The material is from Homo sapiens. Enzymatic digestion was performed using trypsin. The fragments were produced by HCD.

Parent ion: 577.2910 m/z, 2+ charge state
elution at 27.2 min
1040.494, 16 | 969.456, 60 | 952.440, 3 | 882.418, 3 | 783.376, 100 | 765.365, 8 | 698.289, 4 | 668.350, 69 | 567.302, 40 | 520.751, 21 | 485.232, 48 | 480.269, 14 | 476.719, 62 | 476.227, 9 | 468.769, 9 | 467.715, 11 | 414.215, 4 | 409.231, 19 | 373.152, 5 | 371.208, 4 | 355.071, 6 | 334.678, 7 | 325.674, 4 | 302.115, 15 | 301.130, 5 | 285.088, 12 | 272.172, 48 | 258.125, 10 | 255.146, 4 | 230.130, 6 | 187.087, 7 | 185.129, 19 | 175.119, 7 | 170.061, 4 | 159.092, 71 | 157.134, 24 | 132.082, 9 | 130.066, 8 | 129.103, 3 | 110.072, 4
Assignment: LAWN(+0.98)TSAHPR
Conf.: very high
Calculated mass: 1152.5676 Da | Explained intensity: 89% | From protein: Ligand-gated cation channel ZACN (ZACN, Q401N2) | Protein positions: 96-105 | Protein's organism: Homo sapiens | Neutral mass: 1152.567 Da
Ions assigned: 783.376 -> y7; 159.092 -> W immonium; 668.350 -> y6; 476.719 -> y8-17^2; 969.456 -> y8; 485.232 -> y8^2; 272.172 -> y2; 567.302 -> y5; 157.134 -> a2; 520.751 -> y9^2; 185.129 -> b2; 409.231 -> y3; 1040.494 -> y9; 302.115 -> internal WN(+0.98); 480.269 -> y4; 258.125 -> internal AW; 476.227 -> y8-18^2; 765.365 -> y7-18; 175.119 -> y1; 334.678 -> y6^2; 230.130 -> internal AW-28; 373.152 -> internal AWN(+0.98); 110.072 -> H immonium; 371.208 -> b3; 325.674 -> y6-18^2; 255.146 -> y2-17; 882.418 -> b8